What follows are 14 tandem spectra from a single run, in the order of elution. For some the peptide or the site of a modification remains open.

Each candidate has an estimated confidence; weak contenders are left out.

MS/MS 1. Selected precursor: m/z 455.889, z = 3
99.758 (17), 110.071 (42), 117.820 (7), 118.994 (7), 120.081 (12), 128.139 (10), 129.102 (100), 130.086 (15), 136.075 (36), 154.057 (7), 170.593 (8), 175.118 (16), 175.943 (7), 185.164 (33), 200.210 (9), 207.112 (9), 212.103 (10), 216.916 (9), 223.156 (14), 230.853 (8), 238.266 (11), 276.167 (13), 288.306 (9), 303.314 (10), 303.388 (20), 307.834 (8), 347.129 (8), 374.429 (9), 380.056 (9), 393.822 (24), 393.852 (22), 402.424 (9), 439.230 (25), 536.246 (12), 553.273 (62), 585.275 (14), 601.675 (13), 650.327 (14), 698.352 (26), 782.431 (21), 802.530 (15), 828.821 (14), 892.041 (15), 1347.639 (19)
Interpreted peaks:
mz,ion
175.12,y1 +R
276.17,y2 +T
439.23,y3 +Y
553.27,y4 +N
650.33,y5 +P
536.25,y4-NH3
136.08,imm(Y)
Possible sequences: {"LKQEC[Carbamidomethyl]GPNYTR": "98%"}
Elemental formula: C57H92N18O19S
Matched intensity: 23%
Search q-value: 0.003
Precursor neutral mass: 1364.645 Da

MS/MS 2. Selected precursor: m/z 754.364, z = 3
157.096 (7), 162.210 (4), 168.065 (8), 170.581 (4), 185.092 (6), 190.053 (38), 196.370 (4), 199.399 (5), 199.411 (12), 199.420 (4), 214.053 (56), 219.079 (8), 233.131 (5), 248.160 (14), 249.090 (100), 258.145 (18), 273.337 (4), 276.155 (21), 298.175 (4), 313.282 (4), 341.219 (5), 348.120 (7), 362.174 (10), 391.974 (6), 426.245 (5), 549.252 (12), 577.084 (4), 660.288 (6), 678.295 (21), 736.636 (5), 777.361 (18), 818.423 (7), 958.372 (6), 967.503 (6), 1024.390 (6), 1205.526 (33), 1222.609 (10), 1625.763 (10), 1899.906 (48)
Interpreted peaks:
mz,ion
276.16,y2 +EK
549.25,y5 +GTD
678.30,y6 +E
777.36,y7 +V
1899.91,y17
249.09,b2 +TM[Oxidation]
362.17,b3 +L
258.15,y2-H2O
660.29,y6-H2O
185.09,b2-CH4SO
298.18,b3-CH4SO
426.25,int PATR
Possible sequences: {"TM[Oxidation]LPATRPSEQQQVEGTDEK": "90%"}
Elemental formula: C92H153N27O37S
Matched intensity: 49%
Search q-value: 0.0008
Precursor neutral mass: 2260.070 Da

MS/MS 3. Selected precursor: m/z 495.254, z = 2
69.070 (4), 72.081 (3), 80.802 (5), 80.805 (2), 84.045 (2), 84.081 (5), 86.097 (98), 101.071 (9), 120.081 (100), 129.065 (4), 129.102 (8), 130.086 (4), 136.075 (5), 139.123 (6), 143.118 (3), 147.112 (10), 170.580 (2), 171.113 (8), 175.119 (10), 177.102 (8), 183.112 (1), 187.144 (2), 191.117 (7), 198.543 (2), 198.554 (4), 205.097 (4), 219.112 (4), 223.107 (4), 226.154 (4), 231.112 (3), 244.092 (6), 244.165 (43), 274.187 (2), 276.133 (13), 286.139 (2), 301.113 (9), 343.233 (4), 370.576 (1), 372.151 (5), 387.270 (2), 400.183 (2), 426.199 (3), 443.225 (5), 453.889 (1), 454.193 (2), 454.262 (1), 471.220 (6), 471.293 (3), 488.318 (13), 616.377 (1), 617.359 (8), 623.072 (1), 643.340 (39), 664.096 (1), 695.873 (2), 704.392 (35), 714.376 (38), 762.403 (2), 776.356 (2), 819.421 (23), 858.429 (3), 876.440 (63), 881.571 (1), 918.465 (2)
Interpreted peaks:
mz,ion
147.11,y1 +K
244.17,y2 +P
343.23,y3 +V
471.29,y4 +Q
643.34,y6 +GD
714.38,y7 +A
918.47,y9 +GF
129.07,b2 +AG
276.13,b3 +F
129.10,y1-H2O
130.09,y1-NH3
226.15,y2-H2O
454.26,y4-NH3
101.07,a2
177.10,int GF-CO
191.12,int FA-CO
205.10,int GF
219.11,int FA
244.09,int DQ
301.11,int GDQ
372.15,int AGDQ
400.18,int GDQV
72.08,imm(V)
84.05,imm(Q-NH3)
84.08,imm(K-NH3)
120.08,imm(F)
Possible sequences: {"AGFAGDQVPK": "99%"}
Elemental formula: C44H68N12O14
Matched intensity: 50%
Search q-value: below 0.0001
Precursor neutral mass: 988.493 Da
Looks chimeric with: IGDSETIVR/2 at m/z 495.27, with b2 171.11, y1 175.12, y2 274.19, b3 286.14, y3 387.27, y4 488.32, y5 617.36, y6 704.39, y7 819.42, y8 876.44

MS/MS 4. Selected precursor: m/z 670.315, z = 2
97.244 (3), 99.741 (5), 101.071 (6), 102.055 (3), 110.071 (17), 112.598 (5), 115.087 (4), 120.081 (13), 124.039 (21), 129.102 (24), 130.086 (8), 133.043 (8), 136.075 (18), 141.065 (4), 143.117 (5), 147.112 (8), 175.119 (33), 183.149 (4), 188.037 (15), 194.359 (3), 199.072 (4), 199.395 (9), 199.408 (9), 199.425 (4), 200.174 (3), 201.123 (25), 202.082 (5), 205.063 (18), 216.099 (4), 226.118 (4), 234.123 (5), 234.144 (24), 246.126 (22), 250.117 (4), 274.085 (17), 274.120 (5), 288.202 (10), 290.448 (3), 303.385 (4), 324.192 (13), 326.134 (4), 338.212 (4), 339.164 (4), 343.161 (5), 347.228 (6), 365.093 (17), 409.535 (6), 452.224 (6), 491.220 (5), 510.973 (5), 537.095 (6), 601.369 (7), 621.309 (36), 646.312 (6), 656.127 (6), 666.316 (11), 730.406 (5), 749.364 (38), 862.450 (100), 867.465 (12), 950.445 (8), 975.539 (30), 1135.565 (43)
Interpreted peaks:
mz,ion
175.12,y1 +R
621.31,y5
749.36,y6 +Q
862.45,y7 +L
975.54,y8 +I
1135.57,y9 +C[Carbamidomethyl]
205.06,b2 +GM[Oxidation]
365.09,b3 +C[Carbamidomethyl]
141.07,b2-CH4SO
246.13,int C[Carbamidomethyl]I-CO
274.12,int C[Carbamidomethyl]I
101.07,imm(Q)
120.08,imm(F)
133.04,imm(C(cam))
Possible sequences: {"GM[Oxidation]C[Carbamidomethyl]ILQFNNAR": "99%"}
Elemental formula: C55H90N18O17S2
Matched intensity: 49%
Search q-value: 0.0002
Precursor neutral mass: 1338.615 Da

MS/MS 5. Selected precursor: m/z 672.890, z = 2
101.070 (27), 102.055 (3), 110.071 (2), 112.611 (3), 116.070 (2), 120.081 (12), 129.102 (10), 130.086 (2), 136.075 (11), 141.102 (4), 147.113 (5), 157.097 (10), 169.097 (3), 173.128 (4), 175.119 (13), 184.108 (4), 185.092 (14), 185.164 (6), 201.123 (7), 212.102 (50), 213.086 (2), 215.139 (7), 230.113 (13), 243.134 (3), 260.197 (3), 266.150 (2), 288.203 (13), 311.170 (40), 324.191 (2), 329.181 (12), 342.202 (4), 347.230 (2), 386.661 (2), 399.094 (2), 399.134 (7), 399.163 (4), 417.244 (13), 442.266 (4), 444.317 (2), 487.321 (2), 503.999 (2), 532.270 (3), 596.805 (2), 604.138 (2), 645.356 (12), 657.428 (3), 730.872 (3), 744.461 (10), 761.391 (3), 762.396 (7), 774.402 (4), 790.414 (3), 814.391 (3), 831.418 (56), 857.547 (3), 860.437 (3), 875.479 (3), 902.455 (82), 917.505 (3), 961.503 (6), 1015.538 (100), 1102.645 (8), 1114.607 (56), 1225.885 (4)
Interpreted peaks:
mz,ion
147.11,y1 +K
260.20,y2 +L
487.32,y4 +VQ
657.43,y6 +GI
744.46,y7 +S
857.55,y8 +L
1102.65,y11 +SSA
243.13,b2 +IE
129.10,y1-H2O
130.09,y1-NH3
215.14,a2
101.07,imm(Q)
102.06,imm(E)
Possible sequences: {"IESSALSGIVQLK": "90%"}
Elemental formula: C59H105N15O20
Matched intensity: 12%
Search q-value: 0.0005
Precursor neutral mass: 1343.765 Da

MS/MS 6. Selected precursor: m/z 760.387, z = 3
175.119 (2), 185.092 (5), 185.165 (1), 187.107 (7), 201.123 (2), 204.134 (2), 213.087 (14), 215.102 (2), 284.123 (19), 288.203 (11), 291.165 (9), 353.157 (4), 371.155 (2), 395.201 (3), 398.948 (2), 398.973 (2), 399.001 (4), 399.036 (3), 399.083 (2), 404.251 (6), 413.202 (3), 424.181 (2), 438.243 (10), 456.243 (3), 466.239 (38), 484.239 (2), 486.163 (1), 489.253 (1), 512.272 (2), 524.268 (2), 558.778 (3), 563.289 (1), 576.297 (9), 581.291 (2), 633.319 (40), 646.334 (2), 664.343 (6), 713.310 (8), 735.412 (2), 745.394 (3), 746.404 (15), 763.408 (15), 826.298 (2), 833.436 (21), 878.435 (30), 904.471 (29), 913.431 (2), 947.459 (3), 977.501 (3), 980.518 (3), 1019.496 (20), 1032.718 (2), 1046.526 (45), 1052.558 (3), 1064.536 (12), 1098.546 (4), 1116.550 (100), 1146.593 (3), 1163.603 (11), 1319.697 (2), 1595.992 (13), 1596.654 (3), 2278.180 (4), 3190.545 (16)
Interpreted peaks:
mz,ion
204.13,y2 +GK
291.17,y3 +S
404.25,y4 +L
576.30,y6 +GD
633.32,y7 +G
746.40,y8 +L
833.44,y9 +S
904.47,y10 +A
1019.50,y11 +D
1116.55,y12 +P
558.78,y12²⁺
353.16,b4
466.24,b5 +L
563.29,b6 +P
664.34,b7 +T
763.41,b8 +V
878.44,b9 +D
977.50,b10 +V
489.25,b10²⁺
1064.54,b11 +S
1163.60,b12 +V
187.11,y2-NH3
1098.55,y12-H2O
646.33,b7-H2O
745.39,b8-H2O
1046.53,b11-H2O
438.24,a5
735.41,a8
185.09,int PD-CO
201.12,int TV
213.09,int PD
215.10,int VD
284.12,int PDA
371.16,int PDAS
395.20,int SGHL
413.20,int PTVD
484.24,int PDASL
512.27,int PTVDV
Possible sequences: {"ASGHLPTVDVSVPDASLGGDLSGK": "99%"}
Elemental formula: C97H159N27O36
Matched intensity: 83%
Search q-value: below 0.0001
Precursor neutral mass: 2278.139 Da

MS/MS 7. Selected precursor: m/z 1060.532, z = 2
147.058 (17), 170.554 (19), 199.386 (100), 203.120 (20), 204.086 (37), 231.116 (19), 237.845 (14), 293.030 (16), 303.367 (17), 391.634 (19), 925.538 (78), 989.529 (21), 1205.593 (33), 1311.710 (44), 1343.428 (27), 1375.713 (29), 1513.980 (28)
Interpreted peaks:
mz,ion
989.53,y9
1205.59,y11 +SE
1375.71,y13 +GL
231.12,b2 +VM
925.54,y9-CH4SO
1311.71,y13-CH4SO
203.12,a2
Possible sequences: {"VMAENSLGLSEPLM[Oxidation]TSSPIK": "60%", "another sequence or form": "40%"}
Precursor neutral mass: 2119.049 Da

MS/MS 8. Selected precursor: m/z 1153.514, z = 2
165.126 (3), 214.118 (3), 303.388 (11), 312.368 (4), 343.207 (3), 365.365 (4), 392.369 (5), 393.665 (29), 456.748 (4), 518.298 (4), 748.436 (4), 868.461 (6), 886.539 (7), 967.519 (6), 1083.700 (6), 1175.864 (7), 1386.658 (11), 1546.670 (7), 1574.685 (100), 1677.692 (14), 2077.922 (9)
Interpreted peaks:
mz,ion
868.46,y7
967.52,y8 +V
1386.66,y12
1546.67,y13 +C[Carbamidomethyl]
1677.69,y14 +M
214.12,b2 +VN
518.30,y4-NH3
Possible sequences: {"VNQSTVMC[Carbamidomethyl]C[Carbamidomethyl]SGDVADFQFLK": "90%"}
Elemental formula: C97H152N26O33S3
Matched intensity: 21%
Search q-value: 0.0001
Precursor neutral mass: 2305.013 Da

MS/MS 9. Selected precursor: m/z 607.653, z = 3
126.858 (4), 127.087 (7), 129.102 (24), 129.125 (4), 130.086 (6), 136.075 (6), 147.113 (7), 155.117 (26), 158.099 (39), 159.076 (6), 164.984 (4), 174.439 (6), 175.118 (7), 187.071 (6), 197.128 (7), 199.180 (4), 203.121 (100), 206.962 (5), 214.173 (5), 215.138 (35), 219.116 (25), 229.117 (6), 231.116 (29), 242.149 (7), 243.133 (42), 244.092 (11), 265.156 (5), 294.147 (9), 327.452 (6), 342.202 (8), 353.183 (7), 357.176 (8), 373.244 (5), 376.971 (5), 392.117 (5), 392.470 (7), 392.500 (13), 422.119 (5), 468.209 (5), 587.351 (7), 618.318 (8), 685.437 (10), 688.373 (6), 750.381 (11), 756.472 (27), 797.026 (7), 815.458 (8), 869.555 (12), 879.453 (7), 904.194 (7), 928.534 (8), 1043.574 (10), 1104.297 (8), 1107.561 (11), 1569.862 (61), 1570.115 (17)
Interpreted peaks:
mz,ion
147.11,y1 +K
294.15,y2 +M[Oxidation]
879.45,y7
1107.56,y9 +DL
618.32,y10²⁺ +Q
231.12,b2 +MV
129.10,y1-H2O
130.09,y1-NH3
587.35,y5-CH4SO
815.46,y7-CH4SO
1043.57,y9-CH4SO
203.12,a2
342.20,int VLE
357.18,int LQD
Possible sequences: {"MVLELQDLLDKTQM[Oxidation]K": "90%"}
Elemental formula: C78H137N19O26S2
Matched intensity: 32%
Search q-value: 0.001
Precursor neutral mass: 1819.937 Da

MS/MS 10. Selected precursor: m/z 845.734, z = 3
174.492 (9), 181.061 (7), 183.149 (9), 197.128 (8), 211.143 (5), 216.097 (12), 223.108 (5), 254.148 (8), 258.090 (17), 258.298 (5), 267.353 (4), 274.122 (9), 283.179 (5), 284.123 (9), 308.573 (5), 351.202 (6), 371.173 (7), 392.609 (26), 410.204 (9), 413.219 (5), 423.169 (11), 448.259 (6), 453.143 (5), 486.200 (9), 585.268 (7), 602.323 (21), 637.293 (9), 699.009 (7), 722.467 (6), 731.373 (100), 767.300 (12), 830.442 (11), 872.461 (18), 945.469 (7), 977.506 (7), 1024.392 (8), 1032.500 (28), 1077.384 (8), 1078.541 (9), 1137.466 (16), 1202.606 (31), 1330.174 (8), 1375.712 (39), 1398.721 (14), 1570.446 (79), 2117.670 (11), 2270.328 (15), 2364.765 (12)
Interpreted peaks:
mz,ion
448.26,y4
731.37,y7 +PGE
830.44,y8 +V
945.47,y9 +D
1032.50,y10 +S
1202.61,y12 +GL
1398.72,y14 +PV
423.17,b3 +VYC[Carbamidomethyl]
767.30,b6 +ESQ
1024.39,b8 +PC[Carbamidomethyl]
1137.47,b9 +L
254.15,int PVG
284.12,int PGE
371.17,int PC[Carbamidomethyl]L
453.14,int YC[Carbamidomethyl]E
486.20,int PGEAM
585.27,int PGEAMV
Possible sequences: {"VYC[Carbamidomethyl]ESQPC[Carbamidomethyl]LPVGLSDVPGEAMVK": "90%"}
Elemental formula: C109H175N27O36S3
Matched intensity: 42%
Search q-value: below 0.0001
Precursor neutral mass: 2534.180 Da

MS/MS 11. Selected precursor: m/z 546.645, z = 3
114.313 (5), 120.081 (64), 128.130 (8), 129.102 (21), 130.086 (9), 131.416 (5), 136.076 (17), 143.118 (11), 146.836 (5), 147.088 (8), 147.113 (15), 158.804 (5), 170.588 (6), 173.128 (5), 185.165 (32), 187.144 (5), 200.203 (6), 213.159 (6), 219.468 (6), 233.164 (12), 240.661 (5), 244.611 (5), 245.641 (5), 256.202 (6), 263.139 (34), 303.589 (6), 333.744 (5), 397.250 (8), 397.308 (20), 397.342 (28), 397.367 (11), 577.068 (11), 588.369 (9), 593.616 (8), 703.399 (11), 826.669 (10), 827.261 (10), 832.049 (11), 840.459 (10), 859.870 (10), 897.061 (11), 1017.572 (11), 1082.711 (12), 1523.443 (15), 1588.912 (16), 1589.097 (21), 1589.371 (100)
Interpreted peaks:
mz,ion
147.11,y1 +K
187.14,y3²⁺ +LI
588.37,y5 +NT
703.40,y6 +D
840.46,y7 +H
213.16,b2 +VL
129.10,y1-H2O
130.09,y1-NH3
185.17,a2
120.08,imm(F)
Possible sequences: {"VLFLDPIHDNTLIK": "90%"}
Elemental formula: C77H124N18O21
Matched intensity: 28%
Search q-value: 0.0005
Precursor neutral mass: 1636.913 Da

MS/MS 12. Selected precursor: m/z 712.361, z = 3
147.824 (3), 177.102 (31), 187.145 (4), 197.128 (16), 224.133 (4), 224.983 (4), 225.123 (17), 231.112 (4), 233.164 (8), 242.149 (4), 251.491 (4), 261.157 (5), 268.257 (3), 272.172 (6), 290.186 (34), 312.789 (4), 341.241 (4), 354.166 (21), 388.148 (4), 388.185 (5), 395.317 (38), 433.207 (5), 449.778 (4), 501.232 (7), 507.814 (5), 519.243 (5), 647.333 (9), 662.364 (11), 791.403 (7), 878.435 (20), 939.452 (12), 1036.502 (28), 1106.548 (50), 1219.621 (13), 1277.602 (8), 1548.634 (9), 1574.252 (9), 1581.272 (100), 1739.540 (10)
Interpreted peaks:
mz,ion
519.24,y4
647.33,y5 +K
225.12,b2 +[Gln->pyro-Glu]-QI
354.17,b3 +E
501.23,b4 +F
1277.60,y10-NH3
197.13,a2
Possible sequences: {"[Gln->pyro-Glu]-QIEFIQVQENYIKDEQK": "90%"}
Elemental formula: C96H147N23O32
Matched intensity: 16%
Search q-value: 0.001
Precursor neutral mass: 2134.061 Da

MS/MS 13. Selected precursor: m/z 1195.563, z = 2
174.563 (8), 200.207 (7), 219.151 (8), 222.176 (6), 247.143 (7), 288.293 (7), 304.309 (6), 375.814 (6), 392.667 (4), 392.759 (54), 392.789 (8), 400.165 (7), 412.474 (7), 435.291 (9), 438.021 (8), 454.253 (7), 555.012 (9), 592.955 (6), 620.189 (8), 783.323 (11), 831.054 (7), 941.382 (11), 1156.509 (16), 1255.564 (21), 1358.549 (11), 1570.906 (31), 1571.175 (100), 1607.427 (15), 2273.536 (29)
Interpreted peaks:
mz,ion
1156.51,y10
1255.56,y11 +V
247.14,b2 +VF
219.15,a2
Possible sequences: {"VFLSNTNDMLVDDGDFFEIAK": "60%", "another sequence or form": "40%"}
Precursor neutral mass: 2389.111 Da

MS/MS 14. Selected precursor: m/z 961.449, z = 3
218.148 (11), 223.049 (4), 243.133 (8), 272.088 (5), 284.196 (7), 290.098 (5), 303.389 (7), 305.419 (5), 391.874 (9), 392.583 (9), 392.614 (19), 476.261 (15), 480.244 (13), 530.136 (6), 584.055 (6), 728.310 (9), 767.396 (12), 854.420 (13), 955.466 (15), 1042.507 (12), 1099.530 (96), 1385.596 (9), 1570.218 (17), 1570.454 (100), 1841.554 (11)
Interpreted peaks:
mz,ion
218.15,y2 +AK
480.24,y4 +FD
767.40,y7 +SSI
854.42,y8 +S
955.47,y9 +T
1042.51,y10 +S
1099.53,y11 +G
284.20,b3 +GIL
243.13,int LE
272.09,int SSD-H2O
290.10,int SSD
Possible sequences: {"GILEYTEDEVVSSDFVGSTSSSIFDAK": "90%"}
Elemental formula: C126H192N28O49
Matched intensity: 47%
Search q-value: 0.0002
Precursor neutral mass: 2881.325 Da

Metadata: Sample species: Schistosoma mansoni. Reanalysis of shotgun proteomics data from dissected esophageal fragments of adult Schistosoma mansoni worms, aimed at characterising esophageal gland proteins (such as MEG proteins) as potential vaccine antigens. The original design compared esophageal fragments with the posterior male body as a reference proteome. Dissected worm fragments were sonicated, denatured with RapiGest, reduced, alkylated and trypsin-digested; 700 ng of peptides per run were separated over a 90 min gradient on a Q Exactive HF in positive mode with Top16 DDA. The sample: material: esophageal fragment of adult worm; time: adult, 45 days after mouse infection. The sample was digested using trypsin. Instrument | Q Exactive HF.